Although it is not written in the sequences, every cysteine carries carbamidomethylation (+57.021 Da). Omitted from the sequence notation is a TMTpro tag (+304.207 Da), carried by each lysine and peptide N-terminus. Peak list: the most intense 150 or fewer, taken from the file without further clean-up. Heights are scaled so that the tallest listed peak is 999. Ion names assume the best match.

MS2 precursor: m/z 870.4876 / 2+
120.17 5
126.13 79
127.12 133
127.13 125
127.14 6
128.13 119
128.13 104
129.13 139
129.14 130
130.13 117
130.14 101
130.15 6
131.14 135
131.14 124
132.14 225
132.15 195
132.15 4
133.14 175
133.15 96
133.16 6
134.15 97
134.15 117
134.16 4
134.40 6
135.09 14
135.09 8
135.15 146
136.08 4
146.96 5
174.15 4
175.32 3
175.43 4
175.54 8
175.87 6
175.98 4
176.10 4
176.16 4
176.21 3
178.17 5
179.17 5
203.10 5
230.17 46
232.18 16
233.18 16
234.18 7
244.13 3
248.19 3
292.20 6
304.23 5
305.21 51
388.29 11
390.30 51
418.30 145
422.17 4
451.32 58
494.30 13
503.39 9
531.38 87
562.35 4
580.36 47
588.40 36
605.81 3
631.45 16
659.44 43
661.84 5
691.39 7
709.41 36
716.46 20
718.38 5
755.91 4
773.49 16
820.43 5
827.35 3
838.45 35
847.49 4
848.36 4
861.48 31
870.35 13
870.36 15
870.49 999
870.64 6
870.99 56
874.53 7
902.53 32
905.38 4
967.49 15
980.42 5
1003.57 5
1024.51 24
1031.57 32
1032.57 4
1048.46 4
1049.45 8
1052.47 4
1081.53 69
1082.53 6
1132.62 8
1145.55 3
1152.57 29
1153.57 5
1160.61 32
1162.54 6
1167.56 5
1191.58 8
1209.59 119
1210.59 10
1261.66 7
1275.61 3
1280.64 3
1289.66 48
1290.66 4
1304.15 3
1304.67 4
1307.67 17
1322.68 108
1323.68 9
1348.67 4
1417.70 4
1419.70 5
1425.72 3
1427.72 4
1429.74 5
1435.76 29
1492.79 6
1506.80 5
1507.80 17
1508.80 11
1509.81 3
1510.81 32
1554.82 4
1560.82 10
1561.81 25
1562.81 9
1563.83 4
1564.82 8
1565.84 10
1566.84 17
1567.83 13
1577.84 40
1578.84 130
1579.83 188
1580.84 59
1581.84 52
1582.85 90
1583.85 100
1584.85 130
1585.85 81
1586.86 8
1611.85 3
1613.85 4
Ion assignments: 451.32: y1+, 580.36: y2+, 709.41: y3+, 838.45: y4+, 967.49: y5+, 1024.51: y6+, 1081.53: y7+, 1152.57: y8+, 1209.59: y9+, 1322.68: y10+, 661.84: y10++, 418.30: b1+, 531.38: b2+, 588.40: b3+, 659.44: b4+, 716.46: b5+, 773.49: b6+, 902.53: b7+, 1031.57: b8+, 1160.61: b9+, 1289.66: b10+, 562.35: y2-H2O+, 691.39: y3-H2O+, 820.43: y4-H2O+, 1191.58: y9-H2O+, 390.30: a1+, 503.39: a2+, 631.45: a4+, 874.53: a7+, 1003.57: a8+, 1132.62: a9+, 1261.66: a10+, 861.48: prec-H2O++, 870.49: prec++, 305.21: cleaved tag, 126.13: reporter, 127.12: reporter, 127.13: reporter, 127.14: reporter, 128.13: reporter, 128.13: reporter, 129.13: reporter, 129.14: reporter, 130.13: reporter, 130.14: reporter, 130.15: reporter, 131.14: reporter, 131.14: reporter, 132.14: reporter, 132.15: reporter, 132.15: reporter, 133.14: reporter, 133.15: reporter, 133.16: reporter, 134.15: reporter, 134.15: reporter, 134.16: reporter, 135.15: reporter, 870.99: prec++ M+1, 1032.57: b8+ M+1, 1082.53: y7+ M+1, 1153.57: y8+ M+1, 1210.59: y9+ M+1, 1290.66: b10+ M+1, 1323.68: y10+ M+1
Interpretation: LLGAGGEEEEK
How sure: very high
Other contenders: none in contention
Chemical formula: C63[13C]14H128N14[15N]4O26
Theoretical neutral mass: 1738.9598 Da
Intensity explained: 76%
Bonds covered: 10 of 10
Measured neutral mass: 1738.961 Da
Termini: one end was not made by the enzyme

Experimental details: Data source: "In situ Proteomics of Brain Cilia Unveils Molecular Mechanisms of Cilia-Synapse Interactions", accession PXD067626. The sample under study is from Mus musculus. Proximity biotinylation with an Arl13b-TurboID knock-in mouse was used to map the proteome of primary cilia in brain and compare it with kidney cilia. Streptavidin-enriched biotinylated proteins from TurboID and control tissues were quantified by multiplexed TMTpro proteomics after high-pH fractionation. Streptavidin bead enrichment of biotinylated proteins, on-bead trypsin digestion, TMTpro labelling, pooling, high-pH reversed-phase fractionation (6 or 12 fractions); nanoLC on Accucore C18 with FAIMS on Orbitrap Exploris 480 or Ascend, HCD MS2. Conditions of this sample: extract: streptavidin-enriched biotinylated proteins; fraction: fraction 4. The proteins were cleaved with trypsin. Fragmented by HCD.